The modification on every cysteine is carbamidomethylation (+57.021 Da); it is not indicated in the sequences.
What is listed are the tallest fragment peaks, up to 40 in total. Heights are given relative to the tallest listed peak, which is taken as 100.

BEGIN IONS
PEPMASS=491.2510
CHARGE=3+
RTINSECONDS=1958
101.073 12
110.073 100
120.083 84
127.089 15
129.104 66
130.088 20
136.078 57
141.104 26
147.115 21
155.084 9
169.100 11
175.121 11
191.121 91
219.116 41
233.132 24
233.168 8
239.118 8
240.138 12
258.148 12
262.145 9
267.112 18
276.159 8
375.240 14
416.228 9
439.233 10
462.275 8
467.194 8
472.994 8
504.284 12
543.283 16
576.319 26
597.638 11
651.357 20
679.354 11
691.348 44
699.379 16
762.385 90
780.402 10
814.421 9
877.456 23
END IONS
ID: HEAEKPEFEISR
Probability: 0.99
Mods: none
Chemical formula: C64H98N18O22
Theoretical neutral mass: 1470.7103 Da
Precursor error: +14.2 ppm
Backbone bonds with an ion: 8 of 11
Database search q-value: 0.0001
Precursor neutral mass: 1470.731 Da
Order taken from the database: H1-E2, A3-E4, I10-S11
Peak labels:
- 110.073: Imm-H
- 120.083: Imm-F
- 175.121: y1
- 239.118: a2
- 240.138: internal EK-H2O
- 258.148: internal EK
- 267.112: b2
- 375.240: y3
- 439.233: y7(2+)
- 467.194: b4
- 504.284: y4
- 651.357: y5
- 762.385: y6-H2O
- 780.402: y6
- 877.456: y7

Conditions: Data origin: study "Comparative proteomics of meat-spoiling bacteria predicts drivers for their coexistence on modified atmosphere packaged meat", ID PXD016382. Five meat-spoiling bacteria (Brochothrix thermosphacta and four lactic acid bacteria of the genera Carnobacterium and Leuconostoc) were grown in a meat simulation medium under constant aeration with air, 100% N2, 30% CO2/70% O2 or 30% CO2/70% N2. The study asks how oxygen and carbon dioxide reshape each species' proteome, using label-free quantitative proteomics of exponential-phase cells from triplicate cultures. The sample: material: bacterial cells; medium: meat simulation medium; time: exponential growth phase. The digestion used trypsin. Mass spectrometer: Q Exactive HF-X. Fragmentation method: HCD.